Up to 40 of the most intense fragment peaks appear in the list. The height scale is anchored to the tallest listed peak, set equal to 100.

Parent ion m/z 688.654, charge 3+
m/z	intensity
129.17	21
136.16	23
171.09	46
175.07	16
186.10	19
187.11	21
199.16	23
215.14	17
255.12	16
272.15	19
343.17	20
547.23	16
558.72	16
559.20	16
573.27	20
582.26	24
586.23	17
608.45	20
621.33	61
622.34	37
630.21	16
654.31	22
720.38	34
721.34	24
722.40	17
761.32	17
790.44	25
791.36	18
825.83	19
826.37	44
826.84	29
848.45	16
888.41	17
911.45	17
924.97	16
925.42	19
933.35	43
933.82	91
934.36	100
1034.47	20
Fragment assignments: y1 +R = 175.07 | y2 +P = 272.15 | y3 +A = 343.17 | y5 +FM = 621.33 | y6 +V = 720.38 | y14++ = 790.44 | y15++ +A = 825.83 | y17++ +SQ = 933.82 | b2 +VV = 199.16 | b6 = 586.23 | b12++ = 608.45 | y2-NH3 = 255.12 | a2 = 171.09 | Y immonium = 136.16
Ranked matches: {"VVSQATGDGTYNEVFMAPR and a sodium ion in place of a proton (+21.982 Da), position not fixed by the fragments": "90%"}
Protein match: Nitrogenase protein alpha chain (nifD, O84929)
Neutral mass: 2062.940 Da

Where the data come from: The sample derives from Trichodesmium erythraeum IMS101. Proteins extracted, embedded in polyacrylamide tube gel, reduced, alkylated, trypsin digested, peptides extracted; label-free LC-MS/MS on Orbitrap Fusion. Conditions of this sample: strain: IMS101. Digestion: trypsin. Source instrument: Orbitrap Fusion. Fragments were measured at unit resolution, so match them within 0.5 m/z.